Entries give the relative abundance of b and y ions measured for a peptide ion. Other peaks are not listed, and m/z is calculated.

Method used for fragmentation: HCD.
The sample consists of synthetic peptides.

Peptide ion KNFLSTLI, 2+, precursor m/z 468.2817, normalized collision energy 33
picco 132.10: 100 "y1"
picco 691.38: 48 "b6"
picco 245.19: 47 "y2"
picco 804.46: 19 "b7"
picco 503.30: 18 "b4"
picco 390.21: 12 "b3"
picco 590.33: 8 "b5"
picco 243.15: 8 "b2"

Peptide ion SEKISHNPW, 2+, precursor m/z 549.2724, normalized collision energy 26
picco 302.15: 100 "y2"
picco 796.39: 75 "b7"
picco 441.24: 23 "y7++"
picco 398.70: 21 "b7++"
picco 682.35: 16 "b6"
picco 753.37: 14 "y6"
picco 447.23: 14 "b8++"
picco 881.46: 13 "y7"
picco 416.19: 12 "y3"
picco 640.28: 12 "y5"
picco 458.26: 10 "b4"
picco 217.08: 10 "b2"
picco 553.25: 5 "y4"
picco 345.18: 5 "b3"
picco 545.29: 5 "b5"
picco 205.10: 4 "y1"
picco 505.76: 4 "y8++"
picco 341.68: 2 "b6++"
picco 893.45: 1 "b8"

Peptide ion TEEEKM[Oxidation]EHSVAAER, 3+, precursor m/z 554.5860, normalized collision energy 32
picco 231.10: 100 "b2"
picco 632.34: 93 "y6"
picco 716.33: 83 "y12++"
picco 446.24: 60 "y4"
picco 545.30: 49 "y5"
picco 651.81: 39 "y11++"
picco 587.29: 38 "y10++"
picco 175.12: 29 "y1"
picco 523.24: 20 "y9++"
picco 769.40: 19 "y7"
picco 515.71: 18 "b8++"
picco 375.20: 16 "y3"
picco 780.85: 15 "y13++"
picco 559.23: 15 "b9++"
picco 385.20: 14 "y7++"
picco 360.14: 14 "b3"
picco 898.44: 12 "y8"
picco 489.18: 5 "b4"
picco 1045.47: 5 "y9"
picco 893.36: 5 "b7"
picco 644.28: 4 "b11++"
picco 304.16: 4 "y2"
picco 449.72: 3 "y8++"
picco 608.76: 2 "b10++"
picco 617.28: 2 "b5"
picco 744.32: 2 "b13++"
picco 679.80: 1 "b12++"
picco 764.31: 1 "b6"
picco 1173.57: 1 "y10"
picco 1030.41: 1 "b8"

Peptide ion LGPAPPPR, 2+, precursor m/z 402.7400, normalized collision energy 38
picco 175.12: 100 "y1"
picco 369.22: 91 "y3"
picco 537.31: 75 "y5"
picco 466.28: 31 "y4"
picco 272.17: 18 "y2"
picco 269.16: 4 "y5++"
picco 171.11: 2 "b2"

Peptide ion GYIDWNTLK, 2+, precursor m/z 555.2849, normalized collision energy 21
picco 776.39: 100 "y6"
picco 889.48: 74 "y7"
picco 221.09: 58 "b2"
picco 445.24: 54 "y7++"
picco 661.37: 25 "y5"
picco 334.18: 24 "b3"
picco 475.29: 9 "y4"
picco 449.20: 8 "b4"
picco 147.11: 6 "y1"
picco 526.77: 5 "y8++"
picco 361.24: 3 "y3"
picco 635.28: 3 "b5"
picco 260.20: 3 "y2"
picco 963.46: 2 "b8"
picco 749.33: 1 "b6"
picco 850.37: 1 "b7"

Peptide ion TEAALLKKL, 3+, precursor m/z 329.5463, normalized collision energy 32
picco 260.20: 100 "y2"
picco 388.29: 65 "y3"
picco 501.38: 61 "y4"
picco 231.10: 30 "b2"
picco 614.46: 24 "y5"
picco 343.25: 19 "y6++"
picco 132.10: 19 "y1"
picco 307.73: 18 "y5++"
picco 302.13: 17 "b3"
picco 685.50: 14 "y6"
picco 378.77: 10 "y7++"
picco 251.19: 6 "y4++"
picco 373.17: 5 "b4"

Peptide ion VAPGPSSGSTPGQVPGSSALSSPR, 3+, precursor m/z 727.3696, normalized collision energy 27
picco 958.50: 100 "y10"
picco 479.75: 91 "y10++"
picco 1222.61: 16 "b14"
picco 841.41: 16 "b10"
picco 1123.54: 12 "b13"
picco 861.44: 11 "y9"
picco 529.29: 7 "y11++"
picco 670.35: 7 "y14++"
picco 559.32: 6 "y5"
picco 446.24: 6 "y4"
picco 175.12: 6 "y1"
picco 804.42: 5 "y8"
picco 171.11: 5 "b2"
picco 268.17: 4 "b3"
picco 630.36: 4 "y6"
picco 740.36: 3 "b9"
picco 325.19: 3 "b4"
picco 359.20: 3 "y7++"
picco 359.20: 3 "y3"
picco 1057.56: 3 "y11"
picco 596.30: 2 "b7"

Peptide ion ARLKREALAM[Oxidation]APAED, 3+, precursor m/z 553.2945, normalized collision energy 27
picco 614.35: 100 "b11++"
picco 698.40: 83 "b13++"
picco 762.92: 45 "b14++"
picco 134.04: 19 "y1"
picco 578.83: 14 "b10++"
picco 431.18: 12 "y4"
picco 263.09: 8 "y2"
picco 505.32: 3 "b9++"
picco 502.21: 2 "y5"
picco 662.88: 2 "b12++"
picco 469.80: 1 "b8++"
picco 334.12: 1 "y3"
picco 228.15: 1 "b2"
picco 649.25: 1 "y6"

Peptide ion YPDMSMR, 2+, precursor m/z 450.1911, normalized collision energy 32
picco 368.66: 100 "y6++"
picco 639.26: 96 "y5"
picco 524.23: 59 "y4"
picco 736.31: 58 "y6"
picco 393.19: 16 "y3"
picco 175.12: 9 "y1"
picco 376.15: 5 "b3"
picco 261.12: 4 "b2"
picco 306.16: 3 "y2"
picco 262.62: 1 "y4++"
picco 594.22: 1 "b5"

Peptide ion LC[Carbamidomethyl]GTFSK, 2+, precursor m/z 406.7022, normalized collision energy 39
picco 234.14: 100 "y2"
picco 381.21: 44 "y3"
picco 147.11: 40 "y1"
picco 539.28: 31 "y5"
picco 699.31: 27 "y6"
picco 482.26: 13 "y4"
picco 274.12: 7 "b2"
picco 331.14: 2 "b3"

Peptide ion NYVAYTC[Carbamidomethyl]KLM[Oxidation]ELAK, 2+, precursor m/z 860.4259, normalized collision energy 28
picco 377.18: 100 "b3"
picco 278.11: 95 "b2"
picco 1343.67: 60 "y11"
picco 721.87: 51 "y12++"
picco 1109.57: 48 "y9"
picco 1272.63: 46 "y10"
picco 448.22: 37 "b4"
picco 672.34: 35 "y11++"
picco 1008.52: 21 "y8"
picco 218.15: 20 "y2"
picco 803.40: 17 "y13++"
picco 147.11: 17 "y1"
picco 1442.74: 13 "y12"
picco 331.23: 12 "y3"
picco 720.40: 11 "y6"
picco 636.82: 10 "y10++"
picco 607.31: 8 "y5"
picco 611.28: 8 "b5"
picco 1113.54: 7 "b9"
picco 848.49: 4 "y7"
picco 1389.62: 4 "b11"
picco 460.28: 4 "y4"
picco 712.33: 3 "b6"
picco 695.31: 3 "b11++"